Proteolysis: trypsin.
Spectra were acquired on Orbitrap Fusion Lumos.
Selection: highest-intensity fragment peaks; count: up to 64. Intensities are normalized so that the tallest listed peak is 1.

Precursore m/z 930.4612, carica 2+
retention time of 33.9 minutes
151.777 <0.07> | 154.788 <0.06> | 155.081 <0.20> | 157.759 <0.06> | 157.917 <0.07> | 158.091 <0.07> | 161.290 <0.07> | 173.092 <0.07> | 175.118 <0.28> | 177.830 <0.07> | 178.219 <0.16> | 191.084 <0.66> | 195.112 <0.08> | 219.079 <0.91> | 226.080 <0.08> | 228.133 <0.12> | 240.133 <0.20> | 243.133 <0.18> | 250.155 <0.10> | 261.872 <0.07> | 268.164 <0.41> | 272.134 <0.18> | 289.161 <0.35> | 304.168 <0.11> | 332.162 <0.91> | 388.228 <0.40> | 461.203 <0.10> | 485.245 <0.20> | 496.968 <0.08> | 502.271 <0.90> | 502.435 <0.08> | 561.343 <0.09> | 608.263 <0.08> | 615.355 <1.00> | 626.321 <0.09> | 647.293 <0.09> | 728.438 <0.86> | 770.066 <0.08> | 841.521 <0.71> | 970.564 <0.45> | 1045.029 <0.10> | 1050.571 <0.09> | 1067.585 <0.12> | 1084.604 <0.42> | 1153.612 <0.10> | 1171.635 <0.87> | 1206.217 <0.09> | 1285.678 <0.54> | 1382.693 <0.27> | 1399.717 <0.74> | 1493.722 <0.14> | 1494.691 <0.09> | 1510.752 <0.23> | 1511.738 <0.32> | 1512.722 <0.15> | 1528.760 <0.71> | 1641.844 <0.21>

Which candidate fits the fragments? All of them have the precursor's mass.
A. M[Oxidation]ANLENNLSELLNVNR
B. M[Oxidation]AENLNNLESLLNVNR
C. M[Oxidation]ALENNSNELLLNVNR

Answer: C, M[Oxidation]ALENNSNELLLNVNR.

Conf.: 0.99
Marked peaks: y5 (615.355), b2 (219.079), b3 (332.162), y4 (502.271), y10 (1171.635), y6 (728.438), y12 (1399.717), y13 (1528.760), y7 (841.521), a2 (191.084), y11 (1285.678), y8 (970.564), y9 (1084.604), b3-CH4SO (268.164), y3 (388.228), y2 (289.161), y13-NH3 (1511.738), y1 (175.118), y12-NH3 (1382.693), y13-H2O (1510.752), y14 (1641.844), b2-CH4SO (155.081), y4-NH3 (485.245), y2-NH3 (272.134), internal LE (243.133), y9-NH3 (1067.585), internal LN (228.133), a3 (304.168), b4 (461.203), y1-NH3 (158.091)